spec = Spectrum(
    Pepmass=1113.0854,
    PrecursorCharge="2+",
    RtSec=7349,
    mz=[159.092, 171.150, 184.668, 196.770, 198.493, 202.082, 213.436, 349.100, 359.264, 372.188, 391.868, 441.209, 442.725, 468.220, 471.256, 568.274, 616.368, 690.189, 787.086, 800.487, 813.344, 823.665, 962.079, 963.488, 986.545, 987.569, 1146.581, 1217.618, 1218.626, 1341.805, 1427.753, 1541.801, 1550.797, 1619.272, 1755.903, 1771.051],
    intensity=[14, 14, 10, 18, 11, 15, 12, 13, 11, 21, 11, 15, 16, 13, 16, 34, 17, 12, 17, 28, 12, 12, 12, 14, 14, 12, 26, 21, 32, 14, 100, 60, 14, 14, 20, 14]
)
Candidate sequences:
1) VVSNAGGVNPLAC[Carbamidomethyl]ADAIQEVIK, fairly confident
PTMs: carbamidomethylation on C13
Error: +1.8 ppm
Share of listed intensity explained: 53%
Bond coverage: 9 of 21
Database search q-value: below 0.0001
Species: Dicentrarchus labrax
Ion assignments: y3 359.264, y5 616.368, y7 800.487, y9 986.545, y10 1146.581, y11 1217.618, y13 1427.753, y14 1541.801, b5 471.256, b7-17 568.274, a2 171.150, int. SN 202.082, int. VSNA 372.188

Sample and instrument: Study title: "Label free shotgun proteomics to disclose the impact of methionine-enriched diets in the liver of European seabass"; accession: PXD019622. Taxonomy: Dicentrarchus labrax. Sample conditions: material: liver; time: 85 days of feeding. Proteins were cut into peptides with trypsin. Instrument | Q Exactive.